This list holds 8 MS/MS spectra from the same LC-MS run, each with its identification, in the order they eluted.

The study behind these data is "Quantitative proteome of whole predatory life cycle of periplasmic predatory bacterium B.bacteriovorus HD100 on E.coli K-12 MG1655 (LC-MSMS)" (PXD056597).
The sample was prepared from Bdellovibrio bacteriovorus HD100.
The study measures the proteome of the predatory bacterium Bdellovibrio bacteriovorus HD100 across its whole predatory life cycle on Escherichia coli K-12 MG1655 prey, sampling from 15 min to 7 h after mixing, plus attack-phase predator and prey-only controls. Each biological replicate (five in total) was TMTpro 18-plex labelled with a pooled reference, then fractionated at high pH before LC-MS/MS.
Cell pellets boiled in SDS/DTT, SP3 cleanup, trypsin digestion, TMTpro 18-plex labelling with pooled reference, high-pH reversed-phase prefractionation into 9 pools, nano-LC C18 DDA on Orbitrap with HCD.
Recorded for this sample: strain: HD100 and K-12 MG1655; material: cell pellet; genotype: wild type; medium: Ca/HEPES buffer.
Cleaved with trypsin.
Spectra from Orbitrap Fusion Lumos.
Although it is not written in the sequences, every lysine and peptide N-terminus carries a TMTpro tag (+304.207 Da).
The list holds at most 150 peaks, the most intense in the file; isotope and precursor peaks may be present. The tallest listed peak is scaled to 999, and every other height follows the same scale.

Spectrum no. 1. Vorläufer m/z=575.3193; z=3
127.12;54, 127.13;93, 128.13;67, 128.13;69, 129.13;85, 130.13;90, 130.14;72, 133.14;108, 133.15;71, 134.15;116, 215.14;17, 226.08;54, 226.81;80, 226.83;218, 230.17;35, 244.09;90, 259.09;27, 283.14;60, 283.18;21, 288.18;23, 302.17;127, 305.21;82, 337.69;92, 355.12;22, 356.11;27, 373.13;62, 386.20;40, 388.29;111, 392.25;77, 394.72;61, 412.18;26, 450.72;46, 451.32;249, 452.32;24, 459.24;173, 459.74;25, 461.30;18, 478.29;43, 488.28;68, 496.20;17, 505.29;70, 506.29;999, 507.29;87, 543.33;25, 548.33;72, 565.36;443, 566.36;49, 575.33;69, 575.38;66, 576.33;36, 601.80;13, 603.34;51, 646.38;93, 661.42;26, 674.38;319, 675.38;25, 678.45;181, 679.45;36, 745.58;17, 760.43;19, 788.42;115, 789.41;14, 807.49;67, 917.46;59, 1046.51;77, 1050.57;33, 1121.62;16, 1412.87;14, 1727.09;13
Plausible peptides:
- SNPANEELNK	0.99
Intensity explained: 75%
Peak identities: b2 = 506.29, y2 = 565.36, b4 = 674.38, y1 = 451.32, y3 = 678.45, reporter ion = 134.15, b5 = 788.42, reporter ion = 133.14, reporter ion = 127.13, a4 = 646.38, internal-NE = 244.09, reporter ion = 130.13, b2 M+1 = 507.29, reporter ion = 129.13, intact tag = 305.21, b7 = 1046.51, b1 = 392.25, y2-NH3 = 548.33, reporter ion = 130.14, reporter ion = 133.15, reporter ion = 128.13, b2-H2O = 488.28, y4 = 807.49, reporter ion = 128.13, internal-NEE = 373.13, internal-NPA = 283.14, b6 = 917.46, reporter ion = 127.12, internal-NE-H2O = 226.08, b3 = 603.34, y2 M+1 = 566.36, a2 = 478.29, y3 M+1 = 679.45, y6 = 1050.57, internal-EE = 259.09, internal-PANE = 412.18, y3-NH3 = 661.42, b4 M+1 = 675.38, y1 M+1 = 452.32, internal-NEE-H2O = 355.12, y2 2+ = 283.18

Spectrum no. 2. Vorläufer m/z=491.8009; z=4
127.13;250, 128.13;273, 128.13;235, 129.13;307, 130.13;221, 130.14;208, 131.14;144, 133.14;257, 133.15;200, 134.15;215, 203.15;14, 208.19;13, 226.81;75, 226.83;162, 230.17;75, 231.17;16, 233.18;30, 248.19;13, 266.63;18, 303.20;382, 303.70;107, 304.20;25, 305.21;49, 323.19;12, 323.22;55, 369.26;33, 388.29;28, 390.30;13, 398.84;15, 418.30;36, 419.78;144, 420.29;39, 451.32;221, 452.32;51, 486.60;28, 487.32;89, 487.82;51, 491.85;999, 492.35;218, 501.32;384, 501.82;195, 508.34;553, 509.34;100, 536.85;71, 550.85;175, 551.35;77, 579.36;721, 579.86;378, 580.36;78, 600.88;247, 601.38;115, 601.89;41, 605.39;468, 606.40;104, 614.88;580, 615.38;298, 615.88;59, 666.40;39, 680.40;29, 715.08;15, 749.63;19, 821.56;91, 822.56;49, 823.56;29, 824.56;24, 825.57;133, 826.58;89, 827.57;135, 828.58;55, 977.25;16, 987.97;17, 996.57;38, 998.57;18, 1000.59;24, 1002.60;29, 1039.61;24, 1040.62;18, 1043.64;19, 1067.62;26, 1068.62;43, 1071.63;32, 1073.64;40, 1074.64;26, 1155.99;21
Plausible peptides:
- KTYVGAMPGK	0.99
Intensity explained: 68%
Peak identities: b5 2+ = 579.36, b6 2+ = 614.88, y2 = 508.34, y3 = 605.39, b3 2+ = 501.32, y3 2+ = 303.20, b5 2+ M+1 = 579.86, reporter ion = 129.13, b6 2+ M+1 = 615.38, reporter ion = 128.13, reporter ion = 133.14, reporter ion = 127.13, reporter ion = 128.13, reporter ion = 130.13, y1 = 451.32, reporter ion = 134.15, reporter ion = 130.14, reporter ion = 133.15, b3 2+ M+1 = 501.82, b4 2+ = 550.85, reporter ion = 131.14, b2 2+ = 419.78, y3 2+ M+1 = 303.70, y3 M+1 = 606.40, y2 M+1 = 509.34, b5 2+ M+2 = 580.36, b4 2+ M+1 = 551.35, b6 2+ M+2 = 615.88, y1 M+1 = 452.32, intact tag = 305.21, b2 2+ M+1 = 420.29, b1 2+ = 369.26, b7 2+ = 680.40, y3 2+ M+2 = 304.20

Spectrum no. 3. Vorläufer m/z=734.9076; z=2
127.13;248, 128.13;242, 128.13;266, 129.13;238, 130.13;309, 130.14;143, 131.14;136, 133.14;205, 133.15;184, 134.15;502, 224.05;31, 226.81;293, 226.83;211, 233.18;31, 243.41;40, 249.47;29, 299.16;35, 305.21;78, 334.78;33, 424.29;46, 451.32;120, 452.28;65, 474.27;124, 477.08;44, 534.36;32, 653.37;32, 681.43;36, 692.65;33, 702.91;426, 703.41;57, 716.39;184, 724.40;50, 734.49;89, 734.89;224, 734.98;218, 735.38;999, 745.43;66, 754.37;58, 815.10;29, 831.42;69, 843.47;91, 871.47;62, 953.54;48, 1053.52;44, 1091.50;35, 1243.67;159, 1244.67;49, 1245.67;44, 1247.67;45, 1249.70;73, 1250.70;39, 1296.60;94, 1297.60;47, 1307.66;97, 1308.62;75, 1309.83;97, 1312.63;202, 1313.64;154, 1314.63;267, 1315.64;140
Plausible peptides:
- FGSGAFM[+15.9949]K	0.90
Intensity explained: 45%
Peak identities: reporter ion = 134.15, precursor-CH4SO 2+ = 702.91, reporter ion = 130.13, reporter ion = 128.13, reporter ion = 127.13, reporter ion = 128.13, reporter ion = 129.13, reporter ion = 133.14, reporter ion = 133.15, reporter ion = 130.14, reporter ion = 131.14, y1 = 451.32, a6 = 843.47, intact tag = 305.21, y3 = 745.43, b1 = 452.28, b6 = 871.47, precursor-CH4SO 2+ M+1 = 703.41, b5 = 724.40, y7-CH4SO = 953.54, a1 = 424.29, y3-CH4SO = 681.43, b4 = 653.37, y2-CH4SO = 534.36

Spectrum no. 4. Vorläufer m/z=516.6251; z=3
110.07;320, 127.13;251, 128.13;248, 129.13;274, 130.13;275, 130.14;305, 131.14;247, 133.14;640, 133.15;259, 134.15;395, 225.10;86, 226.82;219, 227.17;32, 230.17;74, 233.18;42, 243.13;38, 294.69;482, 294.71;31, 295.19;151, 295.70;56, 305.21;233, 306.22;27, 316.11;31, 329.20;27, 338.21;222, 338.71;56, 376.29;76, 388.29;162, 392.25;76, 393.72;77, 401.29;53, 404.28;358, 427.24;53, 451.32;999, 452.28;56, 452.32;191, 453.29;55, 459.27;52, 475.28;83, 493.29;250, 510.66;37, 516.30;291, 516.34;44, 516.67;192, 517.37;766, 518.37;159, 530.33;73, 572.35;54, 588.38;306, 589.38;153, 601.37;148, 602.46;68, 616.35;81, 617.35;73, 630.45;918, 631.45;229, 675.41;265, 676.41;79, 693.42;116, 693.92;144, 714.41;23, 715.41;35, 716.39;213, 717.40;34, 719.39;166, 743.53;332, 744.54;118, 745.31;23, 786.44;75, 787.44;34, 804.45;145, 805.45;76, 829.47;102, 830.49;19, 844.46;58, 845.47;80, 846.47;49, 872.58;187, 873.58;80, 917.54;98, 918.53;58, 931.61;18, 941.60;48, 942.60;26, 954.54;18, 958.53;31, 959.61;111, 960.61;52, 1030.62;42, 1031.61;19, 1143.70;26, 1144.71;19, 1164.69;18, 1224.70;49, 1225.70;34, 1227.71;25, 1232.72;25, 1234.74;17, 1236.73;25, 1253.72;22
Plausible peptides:
- STPELDAEILR	0.90
Intensity explained: 30%
Peak identities: reporter ion = 133.14, reporter ion = 134.15, reporter ion = 130.14, reporter ion = 130.13, reporter ion = 129.13, reporter ion = 133.15, reporter ion = 127.13, b2 = 493.29, reporter ion = 128.13, reporter ion = 131.14, intact tag = 305.21, y6 = 716.39, b4 = 719.39, y5 = 601.37, y7 = 829.47, b2-H2O = 475.28, b1 = 392.25, y4 = 530.33, y3 = 401.29, y6 M+1 = 717.40, intact tag M+1 = 306.22
Looks chimeric with: VLLLESHK (3+, m/z 516.33): y1 = 451.32, b2 = 517.37, y2 = 588.38, b3 = 630.45, y3 = 675.41, b4 = 743.53, y4 = 804.45, b5 = 872.58, y5 = 917.54, b6 = 959.61, y6 = 1030.62, y7 = 1143.70

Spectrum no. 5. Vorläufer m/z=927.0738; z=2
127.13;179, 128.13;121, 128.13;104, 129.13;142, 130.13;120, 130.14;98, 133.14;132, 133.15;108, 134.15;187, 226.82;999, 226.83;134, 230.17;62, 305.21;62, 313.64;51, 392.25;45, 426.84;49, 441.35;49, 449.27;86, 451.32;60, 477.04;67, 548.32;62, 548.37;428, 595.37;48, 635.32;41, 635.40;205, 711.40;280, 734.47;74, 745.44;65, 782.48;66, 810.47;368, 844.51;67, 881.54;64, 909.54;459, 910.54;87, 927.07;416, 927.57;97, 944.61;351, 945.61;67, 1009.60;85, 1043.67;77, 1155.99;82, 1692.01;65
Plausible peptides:
- SGVYVVPLVSPK	0.99
Intensity explained: 68%
Peak identities: b6 = 909.54, y2 = 548.37, precursor 2+ = 927.07, b5 = 810.47, y6 = 944.61, b4 = 711.40, y3 = 635.40, reporter ion = 134.15, reporter ion = 127.13, reporter ion = 129.13, reporter ion = 133.14, reporter ion = 128.13, reporter ion = 130.13, reporter ion = 133.15, reporter ion = 128.13, reporter ion = 130.14, b6 M+1 = 910.54, b2 = 449.27, y7 = 1043.67, y4 = 734.47, y6 M+1 = 945.61, a5 = 782.48, a6 = 881.54, intact tag = 305.21, y1 = 451.32, b1 = 392.25

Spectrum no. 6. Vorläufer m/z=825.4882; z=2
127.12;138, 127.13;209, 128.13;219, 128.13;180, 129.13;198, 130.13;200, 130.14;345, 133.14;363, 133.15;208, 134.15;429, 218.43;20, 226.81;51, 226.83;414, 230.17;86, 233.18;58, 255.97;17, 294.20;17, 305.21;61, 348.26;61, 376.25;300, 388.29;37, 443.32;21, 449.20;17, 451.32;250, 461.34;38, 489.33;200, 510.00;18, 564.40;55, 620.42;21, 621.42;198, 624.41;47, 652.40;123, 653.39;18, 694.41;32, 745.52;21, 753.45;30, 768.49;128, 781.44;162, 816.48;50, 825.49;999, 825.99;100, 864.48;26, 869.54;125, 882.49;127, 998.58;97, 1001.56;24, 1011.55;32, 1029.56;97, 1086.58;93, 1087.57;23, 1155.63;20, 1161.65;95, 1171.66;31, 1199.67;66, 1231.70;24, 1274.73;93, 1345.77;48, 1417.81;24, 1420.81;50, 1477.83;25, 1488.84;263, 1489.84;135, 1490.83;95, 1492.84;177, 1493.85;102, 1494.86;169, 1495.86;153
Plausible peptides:
- ALYETFGLK	0.99
Intensity explained: 74%
Peak identities: precursor 2+ = 825.49, reporter ion = 134.15, reporter ion = 133.14, reporter ion = 130.14, b1 = 376.25, y1 = 451.32, reporter ion = 128.13, reporter ion = 127.13, reporter ion = 133.15, reporter ion = 130.13, b2 = 489.33, reporter ion = 129.13, y3 = 621.42, reporter ion = 128.13, b4 = 781.44, reporter ion = 127.12, y4 = 768.49, b5 = 882.49, y5 = 869.54, b3 = 652.40, precursor 2+ M+1 = 825.99, b6 = 1029.56, y6 = 998.58, y7 = 1161.65, y8 = 1274.73, b7 = 1086.58, b8 = 1199.67, intact tag = 305.21, a1 = 348.26, y2 = 564.40, precursor-H2O 2+ = 816.48, a3 = 624.41, a2 = 461.34, b6-H2O = 1011.55, a8 = 1171.66, a4 = 753.45, b5-H2O = 864.48, a6 = 1001.56

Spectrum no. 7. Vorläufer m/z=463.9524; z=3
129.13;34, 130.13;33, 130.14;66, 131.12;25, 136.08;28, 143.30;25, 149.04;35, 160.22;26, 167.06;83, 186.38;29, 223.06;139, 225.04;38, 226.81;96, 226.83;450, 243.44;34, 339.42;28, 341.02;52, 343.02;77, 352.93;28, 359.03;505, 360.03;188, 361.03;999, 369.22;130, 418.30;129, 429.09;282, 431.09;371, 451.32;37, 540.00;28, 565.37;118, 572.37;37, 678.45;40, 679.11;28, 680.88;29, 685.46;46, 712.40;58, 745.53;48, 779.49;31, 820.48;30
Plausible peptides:
- LFLTEIPPR	0.90
Intensity explained: 14%
Peak identities: y3 = 369.22, b1 = 418.30, b2 = 565.37, reporter ion = 130.14, y6 = 712.40, b3 = 678.45, reporter ion = 129.13, reporter ion = 130.13, b4 = 779.49

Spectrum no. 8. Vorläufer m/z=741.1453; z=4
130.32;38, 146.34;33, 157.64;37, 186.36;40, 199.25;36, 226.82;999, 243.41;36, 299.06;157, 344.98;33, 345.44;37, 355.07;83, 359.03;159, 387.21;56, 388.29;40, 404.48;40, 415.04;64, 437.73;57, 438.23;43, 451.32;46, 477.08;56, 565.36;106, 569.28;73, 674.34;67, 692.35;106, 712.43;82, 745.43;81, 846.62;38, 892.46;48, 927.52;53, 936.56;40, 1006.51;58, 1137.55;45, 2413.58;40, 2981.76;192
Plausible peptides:
- NEGSVTNMIQQLNSLTTNFNK	0.90
Intensity explained: 20%
Peak identities: y2 = 565.36, b4 = 692.35, y3 = 712.43, b4-H2O = 674.34, b7 = 1006.51, y5 = 927.52, b6 = 892.46, y1 = 451.32, b8 = 1137.55